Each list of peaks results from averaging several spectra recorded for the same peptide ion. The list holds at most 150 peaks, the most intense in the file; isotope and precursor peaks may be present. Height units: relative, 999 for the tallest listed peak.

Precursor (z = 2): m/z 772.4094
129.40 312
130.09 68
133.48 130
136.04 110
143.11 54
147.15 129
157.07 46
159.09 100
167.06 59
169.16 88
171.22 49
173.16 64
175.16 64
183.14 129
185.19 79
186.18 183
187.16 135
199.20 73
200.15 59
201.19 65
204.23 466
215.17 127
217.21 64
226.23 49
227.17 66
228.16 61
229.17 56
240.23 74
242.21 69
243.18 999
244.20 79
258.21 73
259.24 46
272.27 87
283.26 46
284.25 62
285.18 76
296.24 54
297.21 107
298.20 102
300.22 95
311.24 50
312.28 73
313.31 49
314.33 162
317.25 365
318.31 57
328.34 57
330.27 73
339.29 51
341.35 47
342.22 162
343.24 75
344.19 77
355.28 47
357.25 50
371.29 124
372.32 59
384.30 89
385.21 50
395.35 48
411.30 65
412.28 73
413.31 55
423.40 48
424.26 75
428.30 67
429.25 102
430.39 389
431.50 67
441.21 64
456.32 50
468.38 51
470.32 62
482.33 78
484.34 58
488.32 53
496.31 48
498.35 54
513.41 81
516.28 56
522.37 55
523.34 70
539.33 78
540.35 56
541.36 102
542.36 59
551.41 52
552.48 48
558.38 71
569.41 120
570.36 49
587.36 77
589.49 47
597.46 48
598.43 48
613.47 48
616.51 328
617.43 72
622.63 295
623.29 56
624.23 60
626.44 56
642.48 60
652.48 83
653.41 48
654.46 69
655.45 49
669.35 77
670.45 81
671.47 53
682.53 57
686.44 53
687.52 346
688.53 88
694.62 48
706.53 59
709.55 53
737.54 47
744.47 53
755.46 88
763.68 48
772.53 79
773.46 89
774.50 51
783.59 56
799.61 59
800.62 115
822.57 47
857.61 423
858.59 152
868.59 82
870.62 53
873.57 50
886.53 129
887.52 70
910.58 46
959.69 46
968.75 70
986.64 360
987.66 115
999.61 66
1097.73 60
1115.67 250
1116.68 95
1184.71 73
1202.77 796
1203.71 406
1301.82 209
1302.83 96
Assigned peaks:
  147.15 y1
  159.09 imm W
  186.18 y2-H2O
  204.23 y2
  215.17 a3
  226.23 b3-NH3
  243.18 b3
  314.33 a4
  317.25 y3
  342.22 b4
  411.30 b5-H2O
  429.25 b5
  430.39 y4
  431.50 y4 M+1
  541.36 b6-NH3
  558.38 b6
  598.43 y5-H2O
  616.51 y5
  617.43 y5 M+1
  669.35 b7-H2O
  670.45 y6-NH3 or b7-NH3
  687.52 y6
  688.53 y6 M+1
  744.47 b8
  783.59 y7-NH3
  800.62 y7
  857.61 y8
  858.59 y8 M+1
  910.58 b10-H2O
  986.64 y9
  987.66 y9 M+1
  1097.73 y10-H2O
  1115.67 y10
  1116.68 y10 M+1
  1184.71 y11-H2O
  1202.77 y11
  1203.71 y11 M+1
  1301.82 y12
  1302.83 y12 M+1
Call: GGQVSEEGLAWLLGK
Confidence: near certain, 99%
Formula: C69H110N18O22; Matched intensity: 50%; Backbone bonds with an ion: 12 of 14

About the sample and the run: Taxonomy: Zea mays. These are HCD spectra. Expect fragment mass errors of up to 0.5 m/z.